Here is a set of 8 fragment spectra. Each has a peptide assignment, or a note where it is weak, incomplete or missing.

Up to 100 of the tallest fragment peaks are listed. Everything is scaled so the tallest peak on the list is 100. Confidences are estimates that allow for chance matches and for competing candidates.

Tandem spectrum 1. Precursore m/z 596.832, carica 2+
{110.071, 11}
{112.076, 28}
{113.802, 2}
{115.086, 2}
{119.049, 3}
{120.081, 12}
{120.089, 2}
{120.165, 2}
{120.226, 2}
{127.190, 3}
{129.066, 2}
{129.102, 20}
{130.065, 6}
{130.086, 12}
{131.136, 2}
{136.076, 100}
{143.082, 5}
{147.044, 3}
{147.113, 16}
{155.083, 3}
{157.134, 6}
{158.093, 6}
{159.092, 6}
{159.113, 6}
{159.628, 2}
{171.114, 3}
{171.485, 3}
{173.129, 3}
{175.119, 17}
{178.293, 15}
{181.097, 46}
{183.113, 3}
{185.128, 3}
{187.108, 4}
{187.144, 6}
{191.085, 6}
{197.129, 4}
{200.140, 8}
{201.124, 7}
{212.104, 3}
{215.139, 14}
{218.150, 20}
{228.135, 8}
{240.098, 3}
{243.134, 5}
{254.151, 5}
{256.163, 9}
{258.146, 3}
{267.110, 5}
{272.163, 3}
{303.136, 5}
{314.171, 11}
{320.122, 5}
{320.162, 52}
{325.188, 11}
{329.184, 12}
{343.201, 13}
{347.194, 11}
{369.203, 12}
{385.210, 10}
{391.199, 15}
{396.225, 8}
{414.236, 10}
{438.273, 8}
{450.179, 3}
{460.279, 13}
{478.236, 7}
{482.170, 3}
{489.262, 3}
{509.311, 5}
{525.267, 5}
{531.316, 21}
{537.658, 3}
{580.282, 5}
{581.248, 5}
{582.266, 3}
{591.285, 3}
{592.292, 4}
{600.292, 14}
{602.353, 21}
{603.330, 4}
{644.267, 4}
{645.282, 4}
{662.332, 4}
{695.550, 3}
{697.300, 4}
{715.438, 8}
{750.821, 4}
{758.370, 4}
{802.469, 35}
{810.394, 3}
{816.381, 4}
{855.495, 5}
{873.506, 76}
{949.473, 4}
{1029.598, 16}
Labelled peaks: {"147.11": "y1", "218.15": "y2", "347.19": "y3", "460.28": "y4", "531.32": "y5", "602.35": "y6", "715.44": "y7", "802.47": "y8", "873.51": "y9", "1029.60": "y10", "320.16": "b2", "391.20": "b3", "478.24": "b4", "129.10": "y1-H2O", "130.09": "y1-NH3", "200.14": "y2-H2O", "201.12": "y2-NH3", "329.18": "y3-H2O", "855.50": "y9-H2O", "303.14": "b2-NH3", "115.09": "internal AA-CO", "143.08": "internal AA", "157.13": "internal IA-CO", "185.13": "internal IA", "215.14": "internal LE-CO", "228.14": "internal K(fo)A", "243.13": "internal LE", "254.15": "internal ASI-H2O", "272.16": "internal ASI", "314.17": "internal ALE", "343.20": "internal ASIA", "385.21": "internal AALE", "136.08": "imm. Y"}
Suggested sequence: YK(fo)ASIAALEAK - 90%
Modified residues: formylation on K2
Protein: Myosin-9 (Myh9, Q8VDD5)

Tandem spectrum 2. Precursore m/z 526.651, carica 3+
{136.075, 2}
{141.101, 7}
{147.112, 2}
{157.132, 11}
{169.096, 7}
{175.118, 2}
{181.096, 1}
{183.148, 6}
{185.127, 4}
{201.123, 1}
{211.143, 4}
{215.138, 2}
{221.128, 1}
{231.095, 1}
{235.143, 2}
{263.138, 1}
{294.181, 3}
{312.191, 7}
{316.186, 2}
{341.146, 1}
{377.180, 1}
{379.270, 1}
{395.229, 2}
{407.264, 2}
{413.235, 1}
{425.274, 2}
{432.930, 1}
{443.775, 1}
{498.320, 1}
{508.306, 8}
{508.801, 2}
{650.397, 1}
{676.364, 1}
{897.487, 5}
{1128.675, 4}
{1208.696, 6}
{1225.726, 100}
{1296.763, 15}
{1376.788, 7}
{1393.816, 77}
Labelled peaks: {"147.11": "y1", "443.78": "y7^2", "508.31": "y8^2", "1128.68": "y9", "1225.73": "y10", "1296.76": "y11", "1393.82": "y12", "185.13": "b2", "1208.70": "y10-NH3", "1376.79": "y12-NH3", "157.13": "a2", "141.10": "internal PA-CO", "169.10": "internal PA", "183.15": "internal LP-CO", "201.12": "internal IS", "211.14": "internal LP", "215.14": "internal TI"}
Suggested sequence: ALPAPIERTISK(cam)PK - 65% / another sequence or form - 35%

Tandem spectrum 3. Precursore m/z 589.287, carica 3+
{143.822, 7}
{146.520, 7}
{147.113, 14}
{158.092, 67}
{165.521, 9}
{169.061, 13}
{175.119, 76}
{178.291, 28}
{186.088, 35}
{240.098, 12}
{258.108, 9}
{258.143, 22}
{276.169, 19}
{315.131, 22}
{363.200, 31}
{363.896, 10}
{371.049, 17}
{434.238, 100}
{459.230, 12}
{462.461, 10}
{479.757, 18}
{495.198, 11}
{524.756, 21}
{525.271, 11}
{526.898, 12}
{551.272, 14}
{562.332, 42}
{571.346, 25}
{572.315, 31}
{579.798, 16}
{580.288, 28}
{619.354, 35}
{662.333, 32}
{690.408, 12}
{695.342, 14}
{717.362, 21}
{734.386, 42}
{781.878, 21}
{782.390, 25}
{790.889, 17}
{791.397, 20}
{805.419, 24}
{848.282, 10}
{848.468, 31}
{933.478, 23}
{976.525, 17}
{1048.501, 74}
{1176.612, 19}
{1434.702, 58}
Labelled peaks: {"175.12": "y1", "276.17": "y2", "363.20": "y3", "434.24": "y4", "619.35": "y5", "734.39": "y6", "805.42": "y7", "933.48": "y8", "1048.50": "y9", "524.76": "y9^2", "662.33": "y11^2", "790.89": "y13^2", "551.27": "y14^3", "186.09": "b2", "315.13": "b3", "717.36": "y6-NH3", "579.80": "y10-H2O^2", "580.29": "y10-NH3^2", "1434.70": "y12-NH3", "781.88": "y13-H2O^2", "169.06": "b2-NH3", "158.09": "a2", "240.10": "internal EQ-H2O", "258.11": "internal EQ", "791.40": "y13^2+i"}
Suggested sequence: NAEQFKDQADK(cam)ASTR - 65% / NAEQFKDQAD(cam)KASTR - 10% / another sequence or form - 25%
Localization is not certain.

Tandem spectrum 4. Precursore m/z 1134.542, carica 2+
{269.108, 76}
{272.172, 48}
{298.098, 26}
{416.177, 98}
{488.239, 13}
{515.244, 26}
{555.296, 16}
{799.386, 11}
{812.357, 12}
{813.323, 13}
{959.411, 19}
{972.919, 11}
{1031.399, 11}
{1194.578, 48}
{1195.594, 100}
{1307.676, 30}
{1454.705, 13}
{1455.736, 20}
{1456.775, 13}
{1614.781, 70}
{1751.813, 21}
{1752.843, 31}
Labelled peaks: {"272.17": "y2", "555.30": "y5", "1194.58": "y11", "1307.68": "y12", "1614.78": "y14", "1751.81": "y15", "269.11": "b2", "416.18": "b3", "515.24": "b4", "959.41": "b7", "799.39": "y14-NH3^2", "298.10": "internal HC(cam)"}
Suggested sequence: MHFVHC(cam)FLPVAEGWPGEPR at M+2 - 90%
Modified residues: carbamidomethylation on C6
Protein: Unconventional myosin-XVIIIa (Myo18a, Q9JMH9)

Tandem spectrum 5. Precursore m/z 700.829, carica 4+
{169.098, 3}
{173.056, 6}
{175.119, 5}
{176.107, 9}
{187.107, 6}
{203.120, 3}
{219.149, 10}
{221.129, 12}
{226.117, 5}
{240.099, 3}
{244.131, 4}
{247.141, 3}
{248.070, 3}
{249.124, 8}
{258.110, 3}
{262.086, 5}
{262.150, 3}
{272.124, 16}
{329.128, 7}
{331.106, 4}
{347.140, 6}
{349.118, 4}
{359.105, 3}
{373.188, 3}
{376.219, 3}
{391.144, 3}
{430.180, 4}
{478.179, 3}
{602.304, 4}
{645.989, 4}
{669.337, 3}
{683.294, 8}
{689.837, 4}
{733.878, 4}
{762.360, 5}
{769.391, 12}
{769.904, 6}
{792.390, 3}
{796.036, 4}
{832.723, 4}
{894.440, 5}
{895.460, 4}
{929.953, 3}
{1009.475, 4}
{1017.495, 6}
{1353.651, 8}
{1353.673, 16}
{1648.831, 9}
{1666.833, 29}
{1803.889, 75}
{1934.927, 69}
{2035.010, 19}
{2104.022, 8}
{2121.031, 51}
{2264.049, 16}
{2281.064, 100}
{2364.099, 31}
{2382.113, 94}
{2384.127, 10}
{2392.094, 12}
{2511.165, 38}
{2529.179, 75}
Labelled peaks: {"175.12": "y1", "262.15": "y2", "1353.67": "y11", "733.88": "y12^2", "769.39": "y13^2", "1666.83": "y14", "1803.89": "y15", "1934.93": "y16", "1017.50": "y17^2", "2121.03": "y18", "2281.06": "y19", "2382.11": "y20", "2529.18": "y21", "173.06": "b2", "272.12": "b3", "1648.83": "y14-H2O", "2104.02": "y18-NH3", "2264.05": "y19-NH3", "2364.10": "y20-H2O", "2511.17": "y21-H2O", "244.13": "a3", "169.10": "internal SV-H2O", "187.11": "internal SV", "221.13": "internal FT-CO", "248.07": "internal C(cam)S", "249.12": "internal FT", "262.09": "internal TC(cam)", "329.13": "internal C(cam)SV-H2O", "331.11": "internal TC(cam)S-H2O", "347.14": "internal C(cam)SV", "349.12": "internal TC(cam)S", "478.18": "internal C(cam)SVM"}
Suggested sequence: GDVFTC(cam)SVMHEALHN(-nh3)HYTQKSISR - 40% / GDVFTC(cam)SVMHEALHNHYTQ(-nh3)KSISR - 25% / another sequence or form - 35%
Localization is not certain.

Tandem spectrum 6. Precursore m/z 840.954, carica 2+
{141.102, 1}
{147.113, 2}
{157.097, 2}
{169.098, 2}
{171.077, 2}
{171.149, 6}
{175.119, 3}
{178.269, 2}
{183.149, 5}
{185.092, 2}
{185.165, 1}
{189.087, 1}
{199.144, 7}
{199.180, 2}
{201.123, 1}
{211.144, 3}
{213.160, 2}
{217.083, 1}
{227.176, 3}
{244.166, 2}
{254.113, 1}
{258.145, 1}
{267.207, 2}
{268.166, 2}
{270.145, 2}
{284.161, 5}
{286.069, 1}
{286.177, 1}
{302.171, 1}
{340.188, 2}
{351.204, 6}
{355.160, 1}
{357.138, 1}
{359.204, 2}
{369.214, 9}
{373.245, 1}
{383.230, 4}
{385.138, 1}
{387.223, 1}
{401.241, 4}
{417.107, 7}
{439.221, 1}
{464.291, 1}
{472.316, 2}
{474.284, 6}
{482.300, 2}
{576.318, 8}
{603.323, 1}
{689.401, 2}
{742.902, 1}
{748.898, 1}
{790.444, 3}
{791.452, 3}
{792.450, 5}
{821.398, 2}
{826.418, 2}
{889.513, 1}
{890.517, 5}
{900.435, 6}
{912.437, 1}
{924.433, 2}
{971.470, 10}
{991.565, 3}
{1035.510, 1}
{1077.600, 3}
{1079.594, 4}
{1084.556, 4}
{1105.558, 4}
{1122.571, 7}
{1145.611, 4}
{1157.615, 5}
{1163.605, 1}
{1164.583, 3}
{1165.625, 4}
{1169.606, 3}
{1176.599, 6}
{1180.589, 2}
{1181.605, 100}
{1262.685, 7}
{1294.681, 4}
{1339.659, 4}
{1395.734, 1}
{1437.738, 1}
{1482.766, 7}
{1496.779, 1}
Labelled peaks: {"175.12": "y1", "474.28": "y3", "971.47": "y7", "1084.56": "y8", "1181.61": "y9", "1294.68": "y10", "1395.73": "y11", "1482.77": "y12", "199.14": "b2", "286.18": "b3", "387.22": "b4", "1163.61": "y9-H2O", "1164.58": "y9-NH3", "268.17": "b3-H2O", "369.21": "b4-H2O", "482.30": "b5-H2O", "171.15": "a2", "171.08": "internal ST-H2O", "183.15": "internal LP-CO", "189.09": "internal ST", "211.14": "internal LP", "284.16": "internal STL-H2O", "302.17": "internal STL", "401.24": "internal VSTL"}
Suggested sequence: VVSTLPITH(ox)QDWLR - 65% / another sequence or form - 35%

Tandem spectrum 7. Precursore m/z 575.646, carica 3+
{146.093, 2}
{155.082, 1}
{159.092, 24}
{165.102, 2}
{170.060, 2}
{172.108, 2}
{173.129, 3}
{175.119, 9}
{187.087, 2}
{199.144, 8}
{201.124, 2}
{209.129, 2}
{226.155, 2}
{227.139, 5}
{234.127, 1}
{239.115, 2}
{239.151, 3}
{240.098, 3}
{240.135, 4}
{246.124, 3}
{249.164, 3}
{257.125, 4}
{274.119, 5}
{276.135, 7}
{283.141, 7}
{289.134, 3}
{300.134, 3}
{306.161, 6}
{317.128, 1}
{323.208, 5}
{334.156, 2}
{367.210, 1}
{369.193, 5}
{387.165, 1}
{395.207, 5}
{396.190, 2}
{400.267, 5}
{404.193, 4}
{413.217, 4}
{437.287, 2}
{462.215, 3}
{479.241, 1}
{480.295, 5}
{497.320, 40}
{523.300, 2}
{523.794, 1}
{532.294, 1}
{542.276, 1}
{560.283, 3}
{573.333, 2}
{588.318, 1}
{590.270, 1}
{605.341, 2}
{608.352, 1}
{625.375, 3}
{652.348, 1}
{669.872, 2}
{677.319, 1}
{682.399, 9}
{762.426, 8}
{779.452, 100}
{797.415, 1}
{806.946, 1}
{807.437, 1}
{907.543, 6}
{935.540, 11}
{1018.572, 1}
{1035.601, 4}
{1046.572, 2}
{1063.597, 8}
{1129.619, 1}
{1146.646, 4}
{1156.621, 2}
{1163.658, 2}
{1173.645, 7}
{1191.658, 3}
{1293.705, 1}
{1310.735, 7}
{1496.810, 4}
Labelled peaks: {"175.12": "y1", "400.27": "y3", "497.32": "y4", "249.16": "y4^2", "625.38": "y5", "682.40": "y6", "779.45": "y7", "935.54": "y8", "1063.60": "y9", "1191.66": "y10", "669.87": "y11^2", "201.12": "b2", "480.30": "y4-NH3", "608.35": "y5-NH3", "762.43": "y7-NH3", "1046.57": "y9-NH3", "523.79": "y9-NH3^2", "797.42": "y13-H2O^2", "369.19": "b3-H2O", "173.13": "a2", "155.08": "internal PG", "226.16": "internal PK", "246.12": "internal SW-CO", "257.13": "internal QQ", "274.12": "internal SW", "276.14": "internal FQ", "283.14": "internal PGQ", "306.16": "internal WF-CO", "323.21": "internal PPK", "334.16": "internal WF", "404.19": "internal FQQ", "413.22": "internal QQK(fo)", "462.22": "internal WFQ", "560.28": "internal FQQK(fo)", "590.27": "internal WFQQ", "605.34": "internal PGQPPK", "159.09": "imm. W"}
Suggested sequence: LSWFQQK(fo)PGQPPKR - 90%
Modified residues: formylation on K7

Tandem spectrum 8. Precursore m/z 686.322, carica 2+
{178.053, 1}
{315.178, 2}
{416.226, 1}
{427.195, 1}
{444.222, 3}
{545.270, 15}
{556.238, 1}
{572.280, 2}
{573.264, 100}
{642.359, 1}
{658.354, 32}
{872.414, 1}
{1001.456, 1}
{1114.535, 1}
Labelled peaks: {"872.41": "y7", "1001.46": "y8", "1114.54": "y9"}
Suggested sequence: EQLEEEE(-h2o)EAKR - 10% / EQLEEEEE(-h2o)AKR - 10% / EQLEE(-h2o)EEEAKR - 10% / EQLEEE(-h2o)EEAKR - 10% / another sequence or form - 60%
Localization is not certain.

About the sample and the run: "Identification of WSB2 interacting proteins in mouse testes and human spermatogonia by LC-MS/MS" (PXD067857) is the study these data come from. Species listed for the study: Homo sapiens and Mus musculus. Peptides were produced with trypsin as the protease. The spectra were recorded on Orbitrap Fusion Lumos. Where isotope peaks gave a fragment's charge, it was converted to its singly charged m/z.